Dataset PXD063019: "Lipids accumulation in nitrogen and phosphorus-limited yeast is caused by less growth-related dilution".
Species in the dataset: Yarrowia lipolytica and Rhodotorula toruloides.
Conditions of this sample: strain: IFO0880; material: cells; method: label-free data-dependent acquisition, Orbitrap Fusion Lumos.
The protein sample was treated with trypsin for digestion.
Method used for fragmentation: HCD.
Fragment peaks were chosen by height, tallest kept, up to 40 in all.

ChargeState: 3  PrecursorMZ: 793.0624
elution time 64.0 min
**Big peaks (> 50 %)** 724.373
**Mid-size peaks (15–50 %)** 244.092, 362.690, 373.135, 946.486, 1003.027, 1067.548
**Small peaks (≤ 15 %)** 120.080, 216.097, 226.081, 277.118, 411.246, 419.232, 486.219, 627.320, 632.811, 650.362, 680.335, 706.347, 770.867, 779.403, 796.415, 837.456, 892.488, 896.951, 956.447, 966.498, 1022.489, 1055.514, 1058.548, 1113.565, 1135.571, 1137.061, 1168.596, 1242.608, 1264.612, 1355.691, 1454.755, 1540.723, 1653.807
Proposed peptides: {"NEEIVNSHVIEFEIPSEHVR": 0.99}
Cleavages seen: 14 of 19
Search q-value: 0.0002
Measured neutral mass: 2376.165 Da
Peak assignments:
724.373 y6
1067.548 y18^2+
362.690 y6^2+
946.486 y16^2+
1003.027 y17^2+
244.092 b2
373.135 b3
837.456 y7
1355.691 y11
1540.723 b13
1242.608 y10
896.951 y15^2+
1264.612 b11
1113.565 y9
216.097 a2
966.498 y8
632.811 b11^2+
1135.571 b10
486.219 b4
1058.548 y18-H2O^2+
627.320 y5
1022.489 b9
226.081 b2-H2O
770.867 b13^2+
120.080 imm(F)
419.232 y7^2+
1653.807 b14
706.347 b12^2+
277.118 int EF
796.415 y13^2+
1454.755 y12
411.246 y3